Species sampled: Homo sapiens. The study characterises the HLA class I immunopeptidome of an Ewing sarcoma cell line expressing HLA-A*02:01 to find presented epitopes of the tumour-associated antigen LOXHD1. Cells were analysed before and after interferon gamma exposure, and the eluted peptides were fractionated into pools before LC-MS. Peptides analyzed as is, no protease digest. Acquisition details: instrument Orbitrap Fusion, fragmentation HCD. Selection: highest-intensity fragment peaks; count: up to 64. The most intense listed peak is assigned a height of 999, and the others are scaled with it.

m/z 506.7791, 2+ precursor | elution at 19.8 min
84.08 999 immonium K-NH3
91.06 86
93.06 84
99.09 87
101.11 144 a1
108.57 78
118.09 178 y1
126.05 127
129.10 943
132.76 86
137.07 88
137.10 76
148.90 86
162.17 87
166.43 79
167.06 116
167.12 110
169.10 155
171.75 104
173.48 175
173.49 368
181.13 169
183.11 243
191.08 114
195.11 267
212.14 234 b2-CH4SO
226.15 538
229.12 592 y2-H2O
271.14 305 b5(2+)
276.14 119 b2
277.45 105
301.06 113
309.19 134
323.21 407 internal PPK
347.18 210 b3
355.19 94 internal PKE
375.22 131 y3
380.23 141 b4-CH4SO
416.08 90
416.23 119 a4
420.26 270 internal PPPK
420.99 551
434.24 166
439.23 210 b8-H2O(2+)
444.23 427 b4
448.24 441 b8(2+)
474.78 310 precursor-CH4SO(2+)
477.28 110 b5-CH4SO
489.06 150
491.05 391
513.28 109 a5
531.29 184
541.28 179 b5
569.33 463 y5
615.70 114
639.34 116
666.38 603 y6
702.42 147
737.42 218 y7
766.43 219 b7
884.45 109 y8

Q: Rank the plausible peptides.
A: KM(ox)APPPKEV (0.99)

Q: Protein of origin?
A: Nucleolin (NCL, P19338), residues 16 to 24.

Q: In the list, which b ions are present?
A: b2, b3, b4, b5, b7 and b8.